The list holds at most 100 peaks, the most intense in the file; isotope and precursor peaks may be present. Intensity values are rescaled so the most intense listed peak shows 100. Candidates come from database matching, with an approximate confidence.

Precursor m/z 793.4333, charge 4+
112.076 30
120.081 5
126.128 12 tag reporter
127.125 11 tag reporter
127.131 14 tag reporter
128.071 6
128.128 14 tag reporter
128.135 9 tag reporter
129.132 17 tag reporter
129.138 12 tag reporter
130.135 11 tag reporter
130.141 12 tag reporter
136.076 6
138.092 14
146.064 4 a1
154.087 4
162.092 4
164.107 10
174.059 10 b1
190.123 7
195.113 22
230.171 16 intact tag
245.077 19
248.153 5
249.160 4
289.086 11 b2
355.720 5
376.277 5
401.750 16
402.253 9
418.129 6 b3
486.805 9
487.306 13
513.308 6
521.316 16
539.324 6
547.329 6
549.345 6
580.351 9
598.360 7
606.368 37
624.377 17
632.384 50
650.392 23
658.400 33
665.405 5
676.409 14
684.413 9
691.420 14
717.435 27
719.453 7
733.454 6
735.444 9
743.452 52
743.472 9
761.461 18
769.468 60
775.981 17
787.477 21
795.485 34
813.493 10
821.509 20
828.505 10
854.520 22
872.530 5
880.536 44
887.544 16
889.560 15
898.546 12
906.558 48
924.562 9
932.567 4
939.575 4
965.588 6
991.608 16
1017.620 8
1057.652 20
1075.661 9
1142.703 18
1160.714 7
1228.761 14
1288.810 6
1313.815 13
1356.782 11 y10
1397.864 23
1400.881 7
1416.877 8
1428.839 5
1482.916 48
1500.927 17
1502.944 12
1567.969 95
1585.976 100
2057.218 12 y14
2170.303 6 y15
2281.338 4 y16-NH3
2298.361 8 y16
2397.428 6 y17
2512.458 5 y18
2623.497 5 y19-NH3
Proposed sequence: (ac)-MDELQDVQLTEIK(tmt)PLLNDK(tmt)NGTR
Reliability: good
Elemental formula: C131[13C]8H234N34[15N]2O45S | Precursor error: -0.6 ppm | Bonds covered: 9 of 22 | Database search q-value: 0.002 | Observed mass: 3169.704 Da | Order not fixed by the main ion series: L4-Q5, T10-K13, P14-R23

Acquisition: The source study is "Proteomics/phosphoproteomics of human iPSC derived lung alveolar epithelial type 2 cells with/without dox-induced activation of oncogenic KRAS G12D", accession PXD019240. Source species: Homo sapiens. Sample details: strain: iPSC line with NKX2-1 GFP and SFTPC tdTomato reporters; material: iPSC-derived alveolar epithelial type 2 cells; genotype: doxycycline-inducible KRAS G12D in AAVS1; extract: whole proteome; tmt mix: doxycycline vs vehicle. The digesting enzyme was trypsin. The data come from Q Exactive HF-X. The software merged each recognised isotope cluster into one peak at charge 1.